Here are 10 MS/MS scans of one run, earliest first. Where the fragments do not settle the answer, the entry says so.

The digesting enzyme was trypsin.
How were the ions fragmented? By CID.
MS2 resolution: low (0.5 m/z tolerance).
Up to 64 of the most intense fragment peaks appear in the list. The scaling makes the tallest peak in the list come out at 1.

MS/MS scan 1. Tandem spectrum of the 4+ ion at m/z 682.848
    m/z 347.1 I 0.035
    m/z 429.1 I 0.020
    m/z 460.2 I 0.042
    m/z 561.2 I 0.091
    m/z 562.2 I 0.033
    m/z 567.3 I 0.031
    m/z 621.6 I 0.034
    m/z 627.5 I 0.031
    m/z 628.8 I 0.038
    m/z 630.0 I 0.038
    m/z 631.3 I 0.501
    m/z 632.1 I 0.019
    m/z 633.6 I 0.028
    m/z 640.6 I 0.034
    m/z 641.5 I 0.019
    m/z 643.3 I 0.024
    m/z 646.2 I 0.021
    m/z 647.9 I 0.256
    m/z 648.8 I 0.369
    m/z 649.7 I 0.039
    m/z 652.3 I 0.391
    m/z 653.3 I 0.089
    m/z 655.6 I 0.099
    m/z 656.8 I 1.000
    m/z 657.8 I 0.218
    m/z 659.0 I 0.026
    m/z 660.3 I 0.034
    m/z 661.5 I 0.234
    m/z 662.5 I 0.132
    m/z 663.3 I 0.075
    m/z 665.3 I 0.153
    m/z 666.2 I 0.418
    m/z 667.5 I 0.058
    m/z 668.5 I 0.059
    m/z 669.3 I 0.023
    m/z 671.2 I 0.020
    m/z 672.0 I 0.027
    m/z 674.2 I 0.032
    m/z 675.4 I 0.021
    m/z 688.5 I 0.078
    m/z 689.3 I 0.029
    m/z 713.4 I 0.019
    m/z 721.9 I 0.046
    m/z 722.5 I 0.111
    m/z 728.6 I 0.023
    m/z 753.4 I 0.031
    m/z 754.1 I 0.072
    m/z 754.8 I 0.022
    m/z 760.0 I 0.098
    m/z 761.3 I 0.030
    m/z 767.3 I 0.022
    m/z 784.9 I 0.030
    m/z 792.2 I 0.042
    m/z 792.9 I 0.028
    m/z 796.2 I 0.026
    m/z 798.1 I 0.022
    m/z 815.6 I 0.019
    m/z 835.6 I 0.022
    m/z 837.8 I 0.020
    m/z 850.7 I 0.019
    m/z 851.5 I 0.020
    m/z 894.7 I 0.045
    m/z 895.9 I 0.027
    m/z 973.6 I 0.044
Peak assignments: nothing assigned
Candidate: no peptide assigned

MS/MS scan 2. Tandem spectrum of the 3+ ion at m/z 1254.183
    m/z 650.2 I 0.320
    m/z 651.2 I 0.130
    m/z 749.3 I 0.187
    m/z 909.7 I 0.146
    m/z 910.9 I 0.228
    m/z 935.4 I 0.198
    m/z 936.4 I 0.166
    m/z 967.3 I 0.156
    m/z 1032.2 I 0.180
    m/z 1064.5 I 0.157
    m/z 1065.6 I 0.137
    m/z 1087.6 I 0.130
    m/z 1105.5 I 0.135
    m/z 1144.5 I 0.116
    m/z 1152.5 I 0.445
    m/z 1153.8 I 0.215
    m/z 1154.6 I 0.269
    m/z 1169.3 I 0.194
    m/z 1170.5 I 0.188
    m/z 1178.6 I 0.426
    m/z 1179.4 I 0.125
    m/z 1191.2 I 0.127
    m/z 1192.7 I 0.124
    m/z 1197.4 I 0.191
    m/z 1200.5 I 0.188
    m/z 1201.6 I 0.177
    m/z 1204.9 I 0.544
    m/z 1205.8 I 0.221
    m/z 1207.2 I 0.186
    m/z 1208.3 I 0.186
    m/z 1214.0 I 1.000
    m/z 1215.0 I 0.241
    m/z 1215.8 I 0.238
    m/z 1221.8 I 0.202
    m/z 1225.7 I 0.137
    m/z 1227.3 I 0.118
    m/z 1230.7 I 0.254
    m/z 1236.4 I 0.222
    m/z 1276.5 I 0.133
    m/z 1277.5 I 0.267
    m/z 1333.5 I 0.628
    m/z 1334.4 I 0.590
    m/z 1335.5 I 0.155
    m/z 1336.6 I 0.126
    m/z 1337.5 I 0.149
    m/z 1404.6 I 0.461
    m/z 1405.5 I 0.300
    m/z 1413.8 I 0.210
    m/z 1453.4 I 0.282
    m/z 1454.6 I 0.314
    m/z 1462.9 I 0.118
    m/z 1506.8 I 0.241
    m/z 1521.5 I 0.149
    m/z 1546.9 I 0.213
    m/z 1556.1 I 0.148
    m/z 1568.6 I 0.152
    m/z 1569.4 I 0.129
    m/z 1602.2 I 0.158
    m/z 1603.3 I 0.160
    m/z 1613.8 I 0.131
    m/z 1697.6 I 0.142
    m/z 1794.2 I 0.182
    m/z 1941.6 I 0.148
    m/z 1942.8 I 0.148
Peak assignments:
650.2: y5
749.3: y6
935.4: y8
1064.5: y9
1276.5: y11
1333.5: y12
1404.6: y13
909.7: y18²⁺
967.3: y19²⁺
1032.2: y20²⁺
1277.5: y24²⁺
1462.9: y27²⁺
1568.6: b13
1697.6: b14
1941.6: b16
1178.6: b21²⁺
1214.0: b22²⁺
1556.1: b29²⁺
1337.5: b11-NH3
1204.9: b22-H2O²⁺
1453.4: b12 or y27-H2O²⁺
651.2: y5 iso1
1334.4: y12 iso1
1405.5: y13 iso1
1942.8: b16 iso1
Candidate: VDVDEYDENKFVDEEDGGDGQAGPDEGEVDSC[+57.0215]LR isolated at M+1
Estimated probability: 0.55
Other possibilities: VDVDEYDEN[+0.9840]KFVDEEDGGDGQAGPDEGEVDSC[+57.0215]LR (confidence 0.20)

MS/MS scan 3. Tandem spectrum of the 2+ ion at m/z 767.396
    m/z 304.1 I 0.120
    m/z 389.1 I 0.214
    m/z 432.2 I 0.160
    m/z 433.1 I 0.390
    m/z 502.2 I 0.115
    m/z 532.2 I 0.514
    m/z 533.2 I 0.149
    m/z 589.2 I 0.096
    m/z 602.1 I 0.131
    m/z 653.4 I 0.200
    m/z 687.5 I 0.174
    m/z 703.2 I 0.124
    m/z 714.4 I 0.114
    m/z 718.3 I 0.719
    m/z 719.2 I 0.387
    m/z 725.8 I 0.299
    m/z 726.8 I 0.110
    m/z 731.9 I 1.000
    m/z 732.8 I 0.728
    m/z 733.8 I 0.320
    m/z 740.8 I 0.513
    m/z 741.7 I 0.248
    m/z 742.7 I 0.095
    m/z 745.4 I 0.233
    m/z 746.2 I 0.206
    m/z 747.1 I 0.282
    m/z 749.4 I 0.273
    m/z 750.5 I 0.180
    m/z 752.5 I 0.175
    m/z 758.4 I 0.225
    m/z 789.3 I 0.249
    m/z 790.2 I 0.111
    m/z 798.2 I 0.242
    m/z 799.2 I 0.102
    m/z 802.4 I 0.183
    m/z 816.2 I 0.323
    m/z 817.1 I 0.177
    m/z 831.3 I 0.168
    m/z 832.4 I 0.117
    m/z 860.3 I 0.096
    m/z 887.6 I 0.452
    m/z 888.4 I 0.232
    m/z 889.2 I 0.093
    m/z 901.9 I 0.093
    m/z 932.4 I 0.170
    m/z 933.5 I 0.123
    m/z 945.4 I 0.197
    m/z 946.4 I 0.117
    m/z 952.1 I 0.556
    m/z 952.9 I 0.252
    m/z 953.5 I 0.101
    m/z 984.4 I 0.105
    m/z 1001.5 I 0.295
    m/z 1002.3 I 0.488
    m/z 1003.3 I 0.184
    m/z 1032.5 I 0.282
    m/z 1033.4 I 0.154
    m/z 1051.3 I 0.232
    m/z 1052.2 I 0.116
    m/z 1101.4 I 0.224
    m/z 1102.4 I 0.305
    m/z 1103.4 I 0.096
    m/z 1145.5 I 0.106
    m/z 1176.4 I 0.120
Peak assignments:
432.2: y3
789.3: y6
888.4: y7
945.4: y8
1032.5: y9
1145.5: y10
389.1: b3
502.2: b4
589.2: b5
745.4: b7
1102.4: b10
758.4: p-H2O²⁺
790.2: y6 iso1
889.2: y7 iso1
946.4: y8 iso1
1033.4: y9 iso1
1103.4: b10 iso1
Candidate: [+57.0215]-AFLLSGVDELEQR
Estimated probability: 0.30

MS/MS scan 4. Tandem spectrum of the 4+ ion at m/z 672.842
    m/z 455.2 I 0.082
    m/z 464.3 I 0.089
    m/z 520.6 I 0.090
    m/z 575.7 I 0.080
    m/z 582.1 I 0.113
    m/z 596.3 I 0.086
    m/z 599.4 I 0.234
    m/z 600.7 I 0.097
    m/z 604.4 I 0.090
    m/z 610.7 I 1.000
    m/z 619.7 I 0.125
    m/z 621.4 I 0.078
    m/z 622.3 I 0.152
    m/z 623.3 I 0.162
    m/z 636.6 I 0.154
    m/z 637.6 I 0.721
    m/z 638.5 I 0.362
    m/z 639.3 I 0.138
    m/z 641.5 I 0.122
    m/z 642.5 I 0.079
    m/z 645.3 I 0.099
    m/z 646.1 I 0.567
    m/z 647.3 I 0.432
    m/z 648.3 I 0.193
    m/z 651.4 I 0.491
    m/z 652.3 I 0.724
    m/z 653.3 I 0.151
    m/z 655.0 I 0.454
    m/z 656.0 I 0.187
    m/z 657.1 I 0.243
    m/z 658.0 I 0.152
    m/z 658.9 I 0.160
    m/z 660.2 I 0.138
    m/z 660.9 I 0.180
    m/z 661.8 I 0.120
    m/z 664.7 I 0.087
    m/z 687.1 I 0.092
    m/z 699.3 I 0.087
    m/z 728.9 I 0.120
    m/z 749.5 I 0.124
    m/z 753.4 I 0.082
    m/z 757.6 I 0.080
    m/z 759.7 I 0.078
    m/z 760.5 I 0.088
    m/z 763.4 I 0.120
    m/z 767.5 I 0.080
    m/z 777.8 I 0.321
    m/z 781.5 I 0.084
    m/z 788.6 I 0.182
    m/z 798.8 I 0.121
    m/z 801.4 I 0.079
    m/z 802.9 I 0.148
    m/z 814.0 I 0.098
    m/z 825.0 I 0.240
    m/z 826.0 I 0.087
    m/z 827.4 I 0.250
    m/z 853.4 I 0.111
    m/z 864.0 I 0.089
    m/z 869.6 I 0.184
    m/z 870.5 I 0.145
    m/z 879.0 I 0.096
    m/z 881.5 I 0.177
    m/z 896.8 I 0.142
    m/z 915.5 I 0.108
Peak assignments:
825.0: y14²⁺
881.5: y15²⁺
749.5: b12²⁺
814.0: b13²⁺
781.5: y13²⁺ or b6-H2O
Candidate: [+57.0215]-IRELETQISELQEDLESERASR
Estimated probability: 0.15
Other possibilities: IRELE[+57.0215]TQISELQEDLESERASR (confidence 0.10); IRE[+57.0215]LETQISELQEDLESERASR (confidence 0.10)

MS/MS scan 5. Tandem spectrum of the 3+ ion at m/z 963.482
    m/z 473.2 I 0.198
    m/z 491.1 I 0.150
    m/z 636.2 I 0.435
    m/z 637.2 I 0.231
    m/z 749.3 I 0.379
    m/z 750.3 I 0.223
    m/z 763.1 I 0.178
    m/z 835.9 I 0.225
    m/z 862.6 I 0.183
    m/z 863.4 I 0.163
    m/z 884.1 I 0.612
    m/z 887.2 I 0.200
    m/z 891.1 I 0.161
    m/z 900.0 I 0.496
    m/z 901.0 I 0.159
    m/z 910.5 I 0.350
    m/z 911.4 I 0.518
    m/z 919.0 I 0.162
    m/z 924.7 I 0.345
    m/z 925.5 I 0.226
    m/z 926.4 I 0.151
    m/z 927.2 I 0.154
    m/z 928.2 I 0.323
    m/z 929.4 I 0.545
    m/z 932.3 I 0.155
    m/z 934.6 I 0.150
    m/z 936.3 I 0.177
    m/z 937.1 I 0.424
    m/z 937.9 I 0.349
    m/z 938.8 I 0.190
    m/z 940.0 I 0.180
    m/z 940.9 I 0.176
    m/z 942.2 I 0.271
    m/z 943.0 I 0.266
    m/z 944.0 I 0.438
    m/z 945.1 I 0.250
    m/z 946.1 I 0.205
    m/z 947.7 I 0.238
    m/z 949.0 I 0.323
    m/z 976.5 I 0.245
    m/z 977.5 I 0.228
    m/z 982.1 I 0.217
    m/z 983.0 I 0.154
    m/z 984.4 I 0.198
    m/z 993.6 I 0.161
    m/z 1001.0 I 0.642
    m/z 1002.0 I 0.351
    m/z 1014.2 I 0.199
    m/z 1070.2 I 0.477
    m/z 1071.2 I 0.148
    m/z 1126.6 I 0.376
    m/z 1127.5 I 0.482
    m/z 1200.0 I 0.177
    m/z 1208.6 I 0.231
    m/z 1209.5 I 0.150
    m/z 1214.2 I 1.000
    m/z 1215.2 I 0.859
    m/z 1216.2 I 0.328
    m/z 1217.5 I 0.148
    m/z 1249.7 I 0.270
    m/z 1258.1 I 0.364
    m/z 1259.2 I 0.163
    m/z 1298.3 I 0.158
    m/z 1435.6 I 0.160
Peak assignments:
473.2: y4
636.2: y5
749.3: y6
862.6: y7
976.5: y8
1217.5: y10
944.0: y16²⁺
993.6: y17²⁺
835.9: b14²⁺
900.0: b15²⁺
1070.2: b18²⁺
1126.6: b19²⁺
1208.6: b20²⁺
1258.1: b21²⁺
984.4: b8-NH3 or y17-H2O²⁺
637.2: y5 iso1
750.3: y6 iso1
Candidate: FFYSDQNVDSRDPVQLNLLYVQAR isolated at M+1
Estimated probability: 0.40
Other possibilities: FFYSDQN[+0.9840]VDSRDPVQLNLLYVQAR (confidence 0.15); FFYSDQNVDSRDPVQLN[+0.9840]LLYVQAR (confidence 0.15); FFYSDQ[+0.9840]NVDSRDPVQLNLLYVQAR (confidence 0.10)

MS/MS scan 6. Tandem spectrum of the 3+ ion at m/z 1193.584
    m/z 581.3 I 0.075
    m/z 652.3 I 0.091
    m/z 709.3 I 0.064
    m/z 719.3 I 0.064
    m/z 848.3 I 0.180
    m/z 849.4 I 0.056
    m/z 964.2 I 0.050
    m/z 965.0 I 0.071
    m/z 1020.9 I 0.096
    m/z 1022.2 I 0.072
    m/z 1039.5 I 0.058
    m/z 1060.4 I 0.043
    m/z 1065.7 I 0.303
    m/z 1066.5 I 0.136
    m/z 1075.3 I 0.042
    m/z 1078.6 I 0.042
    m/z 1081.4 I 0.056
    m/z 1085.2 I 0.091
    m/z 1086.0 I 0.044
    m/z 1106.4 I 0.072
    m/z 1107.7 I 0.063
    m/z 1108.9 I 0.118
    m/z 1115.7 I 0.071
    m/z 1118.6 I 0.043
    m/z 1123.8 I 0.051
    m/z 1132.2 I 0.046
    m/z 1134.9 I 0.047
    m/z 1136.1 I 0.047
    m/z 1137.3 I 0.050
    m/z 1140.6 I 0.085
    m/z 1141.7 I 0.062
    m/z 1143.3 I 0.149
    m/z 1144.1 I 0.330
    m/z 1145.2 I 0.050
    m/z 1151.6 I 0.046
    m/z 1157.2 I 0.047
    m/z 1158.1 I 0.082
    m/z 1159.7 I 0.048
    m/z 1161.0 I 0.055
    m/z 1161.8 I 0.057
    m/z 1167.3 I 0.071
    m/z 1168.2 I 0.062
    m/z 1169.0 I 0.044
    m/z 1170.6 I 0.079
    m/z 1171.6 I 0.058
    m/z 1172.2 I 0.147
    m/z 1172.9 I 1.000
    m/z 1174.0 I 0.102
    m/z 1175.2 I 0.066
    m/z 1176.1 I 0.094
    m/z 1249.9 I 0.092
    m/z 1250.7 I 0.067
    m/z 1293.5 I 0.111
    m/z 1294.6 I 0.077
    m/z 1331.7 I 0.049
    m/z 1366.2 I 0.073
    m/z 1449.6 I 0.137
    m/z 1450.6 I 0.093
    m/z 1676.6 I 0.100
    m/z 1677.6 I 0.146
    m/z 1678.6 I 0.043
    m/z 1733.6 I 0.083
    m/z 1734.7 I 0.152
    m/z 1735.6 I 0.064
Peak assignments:
719.3: y6
848.3: y7
1060.4: y9
1022.2: y19²⁺
1065.7: y20²⁺
1143.3: y22²⁺
1249.9: y24²⁺
1081.4: b11
1293.5: b13
1449.6: b15
1039.5: b21²⁺
1366.2: b28²⁺
849.4: y7 iso1
1294.6: b13 iso1
1450.6: b15 iso1
Candidate: GFTEAAAQAAYLVGVSDPNSQAGQQGLVEPTQFAR
Estimated probability: 0.90

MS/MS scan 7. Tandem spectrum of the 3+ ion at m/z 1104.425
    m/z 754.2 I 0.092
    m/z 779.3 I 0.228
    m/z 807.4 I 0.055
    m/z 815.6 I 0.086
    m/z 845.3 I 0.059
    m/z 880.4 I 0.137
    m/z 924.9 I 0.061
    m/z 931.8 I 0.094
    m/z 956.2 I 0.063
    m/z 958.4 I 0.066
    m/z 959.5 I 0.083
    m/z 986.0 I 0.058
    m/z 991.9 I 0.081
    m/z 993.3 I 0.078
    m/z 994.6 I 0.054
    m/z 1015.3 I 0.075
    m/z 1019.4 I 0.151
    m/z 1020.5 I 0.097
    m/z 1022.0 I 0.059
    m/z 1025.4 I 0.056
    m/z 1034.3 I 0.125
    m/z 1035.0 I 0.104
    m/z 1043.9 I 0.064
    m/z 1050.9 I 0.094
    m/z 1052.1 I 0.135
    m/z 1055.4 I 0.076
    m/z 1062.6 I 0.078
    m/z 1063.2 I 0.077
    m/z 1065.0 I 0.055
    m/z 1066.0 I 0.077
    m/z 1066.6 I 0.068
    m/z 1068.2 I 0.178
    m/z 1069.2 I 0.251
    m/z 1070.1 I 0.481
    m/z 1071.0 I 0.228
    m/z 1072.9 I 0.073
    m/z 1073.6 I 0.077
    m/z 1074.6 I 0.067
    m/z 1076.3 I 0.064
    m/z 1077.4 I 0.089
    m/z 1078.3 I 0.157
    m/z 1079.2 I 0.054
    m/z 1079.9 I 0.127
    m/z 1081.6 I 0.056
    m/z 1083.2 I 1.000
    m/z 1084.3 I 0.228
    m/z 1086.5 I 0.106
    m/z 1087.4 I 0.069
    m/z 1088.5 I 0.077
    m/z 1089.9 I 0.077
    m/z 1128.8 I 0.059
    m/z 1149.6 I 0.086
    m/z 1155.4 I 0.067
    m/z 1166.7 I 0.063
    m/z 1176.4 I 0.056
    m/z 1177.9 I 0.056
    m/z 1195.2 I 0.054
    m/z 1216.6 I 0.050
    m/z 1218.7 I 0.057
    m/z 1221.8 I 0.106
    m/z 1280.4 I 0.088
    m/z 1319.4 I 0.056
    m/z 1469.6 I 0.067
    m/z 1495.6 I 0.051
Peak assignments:
1068.2: y9
1280.4: y11
958.4: b9
1073.6: b10
815.6: b15²⁺
779.3: y6-H2O
Candidate: AATPAETC[+57.0215]RDANEELNC[+57.0215]QDPDVGDM[+15.9949]EEEE
Estimated probability: 0.50

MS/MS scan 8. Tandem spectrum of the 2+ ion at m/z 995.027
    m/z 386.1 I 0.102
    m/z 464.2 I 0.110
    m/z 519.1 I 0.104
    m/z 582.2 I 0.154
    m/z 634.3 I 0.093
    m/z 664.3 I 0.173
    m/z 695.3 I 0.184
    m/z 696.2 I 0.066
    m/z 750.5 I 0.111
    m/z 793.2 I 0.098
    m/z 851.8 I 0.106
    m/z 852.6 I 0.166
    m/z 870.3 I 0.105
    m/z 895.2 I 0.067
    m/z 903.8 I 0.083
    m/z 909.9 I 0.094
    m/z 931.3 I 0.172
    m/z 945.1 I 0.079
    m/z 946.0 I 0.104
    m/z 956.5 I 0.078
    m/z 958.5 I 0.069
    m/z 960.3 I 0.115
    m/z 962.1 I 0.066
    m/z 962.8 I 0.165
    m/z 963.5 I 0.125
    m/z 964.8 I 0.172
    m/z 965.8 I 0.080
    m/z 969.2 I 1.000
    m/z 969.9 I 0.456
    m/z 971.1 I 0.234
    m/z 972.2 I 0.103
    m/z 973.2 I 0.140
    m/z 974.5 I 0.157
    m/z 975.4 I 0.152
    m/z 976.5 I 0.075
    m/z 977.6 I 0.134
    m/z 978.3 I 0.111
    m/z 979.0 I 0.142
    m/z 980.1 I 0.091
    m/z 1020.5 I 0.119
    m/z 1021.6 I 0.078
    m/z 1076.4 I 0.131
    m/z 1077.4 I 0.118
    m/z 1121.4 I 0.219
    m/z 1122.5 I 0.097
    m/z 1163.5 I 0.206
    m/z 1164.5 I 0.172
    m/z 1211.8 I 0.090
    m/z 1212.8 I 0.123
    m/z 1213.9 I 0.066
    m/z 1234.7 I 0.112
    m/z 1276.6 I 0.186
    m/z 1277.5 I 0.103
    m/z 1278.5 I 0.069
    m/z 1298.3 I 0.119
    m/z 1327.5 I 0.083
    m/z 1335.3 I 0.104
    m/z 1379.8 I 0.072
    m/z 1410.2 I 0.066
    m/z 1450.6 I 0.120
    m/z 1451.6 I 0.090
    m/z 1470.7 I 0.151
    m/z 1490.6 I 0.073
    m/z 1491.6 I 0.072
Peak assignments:
519.1: y3
634.3: y4
1076.4: y8
1163.5: y9
1276.6: y10
1490.6: y12
386.1: b3
1470.7: b13
582.2: b5-H2O or y9²⁺
695.3: b6-H2O or y11²⁺
1164.5: y9 iso1
1277.5: y10 iso1
1491.6: y12 iso1
Candidate: [+57.0215]-NDVLTLLSSINKDWWK
Estimated probability: 0.85

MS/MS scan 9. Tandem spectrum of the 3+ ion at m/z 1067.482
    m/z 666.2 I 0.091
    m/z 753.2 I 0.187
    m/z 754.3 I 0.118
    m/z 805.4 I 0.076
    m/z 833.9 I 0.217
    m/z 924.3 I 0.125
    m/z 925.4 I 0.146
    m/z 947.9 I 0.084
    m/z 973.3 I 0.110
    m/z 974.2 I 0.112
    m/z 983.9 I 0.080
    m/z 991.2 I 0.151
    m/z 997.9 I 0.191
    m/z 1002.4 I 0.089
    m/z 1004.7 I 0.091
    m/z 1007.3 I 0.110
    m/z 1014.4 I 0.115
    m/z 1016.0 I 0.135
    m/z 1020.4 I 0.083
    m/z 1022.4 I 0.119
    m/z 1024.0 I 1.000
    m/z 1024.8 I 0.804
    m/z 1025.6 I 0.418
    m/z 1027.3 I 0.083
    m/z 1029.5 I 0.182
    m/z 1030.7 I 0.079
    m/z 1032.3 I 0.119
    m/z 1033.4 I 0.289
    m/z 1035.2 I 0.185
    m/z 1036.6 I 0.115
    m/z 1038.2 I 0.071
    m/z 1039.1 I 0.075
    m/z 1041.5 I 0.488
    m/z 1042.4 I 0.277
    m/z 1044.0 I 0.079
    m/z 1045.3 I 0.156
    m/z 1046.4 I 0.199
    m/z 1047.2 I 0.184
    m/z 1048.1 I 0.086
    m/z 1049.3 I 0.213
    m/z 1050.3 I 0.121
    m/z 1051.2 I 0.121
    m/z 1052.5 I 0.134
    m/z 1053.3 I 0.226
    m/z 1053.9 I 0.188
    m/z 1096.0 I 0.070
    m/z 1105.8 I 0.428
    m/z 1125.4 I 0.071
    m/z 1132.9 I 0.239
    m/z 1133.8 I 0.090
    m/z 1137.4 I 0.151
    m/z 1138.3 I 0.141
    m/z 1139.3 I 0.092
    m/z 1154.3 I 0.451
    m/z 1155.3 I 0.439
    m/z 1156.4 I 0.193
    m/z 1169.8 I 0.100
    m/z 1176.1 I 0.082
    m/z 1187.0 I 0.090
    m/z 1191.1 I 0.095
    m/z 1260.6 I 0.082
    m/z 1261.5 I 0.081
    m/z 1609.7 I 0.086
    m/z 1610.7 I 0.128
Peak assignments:
666.2: y5
924.3: y7
1024.0: y19²⁺
1105.8: y20²⁺
1154.3: b9
1039.1: b19²⁺
1137.4: b9-NH3
Candidate: [+57.0215]-SDLFQDDLYPDTAGPEAALEAEEWFEGK
Estimated probability: 0.25

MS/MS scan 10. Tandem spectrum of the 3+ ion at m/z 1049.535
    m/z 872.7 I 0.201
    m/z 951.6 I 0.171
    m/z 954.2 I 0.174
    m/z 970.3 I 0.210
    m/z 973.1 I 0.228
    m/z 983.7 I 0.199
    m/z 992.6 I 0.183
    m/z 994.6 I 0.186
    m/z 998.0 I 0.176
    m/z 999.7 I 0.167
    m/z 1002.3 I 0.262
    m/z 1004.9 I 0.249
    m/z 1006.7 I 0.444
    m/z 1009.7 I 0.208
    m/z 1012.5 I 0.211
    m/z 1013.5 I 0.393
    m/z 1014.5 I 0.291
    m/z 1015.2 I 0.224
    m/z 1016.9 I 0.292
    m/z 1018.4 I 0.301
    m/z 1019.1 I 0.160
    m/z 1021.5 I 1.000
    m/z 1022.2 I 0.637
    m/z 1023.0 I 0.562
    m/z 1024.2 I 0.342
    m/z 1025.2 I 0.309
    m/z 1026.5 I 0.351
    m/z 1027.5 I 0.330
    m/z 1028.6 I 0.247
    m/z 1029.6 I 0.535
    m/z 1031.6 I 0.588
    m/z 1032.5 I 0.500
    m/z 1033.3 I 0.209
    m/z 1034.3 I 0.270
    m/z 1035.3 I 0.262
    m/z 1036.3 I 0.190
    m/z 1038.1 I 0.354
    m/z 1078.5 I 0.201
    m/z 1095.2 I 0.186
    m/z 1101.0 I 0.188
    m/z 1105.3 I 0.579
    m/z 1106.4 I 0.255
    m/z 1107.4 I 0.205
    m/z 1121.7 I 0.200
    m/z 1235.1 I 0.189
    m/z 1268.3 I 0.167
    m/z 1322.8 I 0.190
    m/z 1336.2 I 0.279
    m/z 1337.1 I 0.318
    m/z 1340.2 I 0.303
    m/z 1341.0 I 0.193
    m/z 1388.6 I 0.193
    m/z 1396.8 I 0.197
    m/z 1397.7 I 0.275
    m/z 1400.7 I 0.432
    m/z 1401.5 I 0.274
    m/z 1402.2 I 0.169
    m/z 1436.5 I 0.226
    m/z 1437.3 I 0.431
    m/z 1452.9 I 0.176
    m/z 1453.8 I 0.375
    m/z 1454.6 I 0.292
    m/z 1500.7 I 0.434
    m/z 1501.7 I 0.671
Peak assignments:
1340.2: y23²⁺
1396.8: y24²⁺
1026.5: b18²⁺
1336.2: b23²⁺
1400.7: b24²⁺
1436.5: b25²⁺
1500.7: b26²⁺
Candidate: IQLLEEELDRAQEQLATALQNLEEAEK with a sodium ion in place of a proton (+21.982 Da); the site is not settled
Estimated probability: 0.40